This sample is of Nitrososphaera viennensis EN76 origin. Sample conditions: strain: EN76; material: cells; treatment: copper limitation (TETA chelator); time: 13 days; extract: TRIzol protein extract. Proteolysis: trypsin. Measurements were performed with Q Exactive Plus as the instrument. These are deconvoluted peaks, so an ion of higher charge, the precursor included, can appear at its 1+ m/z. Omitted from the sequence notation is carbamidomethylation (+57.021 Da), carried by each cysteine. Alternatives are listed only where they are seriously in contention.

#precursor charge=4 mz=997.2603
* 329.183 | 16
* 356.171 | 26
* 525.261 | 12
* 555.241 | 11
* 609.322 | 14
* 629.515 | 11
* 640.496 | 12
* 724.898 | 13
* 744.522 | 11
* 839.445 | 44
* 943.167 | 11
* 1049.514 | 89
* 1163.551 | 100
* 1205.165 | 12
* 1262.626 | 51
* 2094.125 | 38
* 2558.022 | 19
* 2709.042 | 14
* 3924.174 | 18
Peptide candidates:
  FAHDGLVVPAATLRPETLFGVTNMWVNPDVEYVEAK | possible
Neutral mass: 3985.012 Da
Ion assignments: y5 at 609.322; y9 at 1049.514; y9^2+ at 525.261; y10 at 1163.551; y11 at 1262.626; b3 at 356.171; b8 at 839.445; b14^2+ at 724.898; y3-H2O at 329.183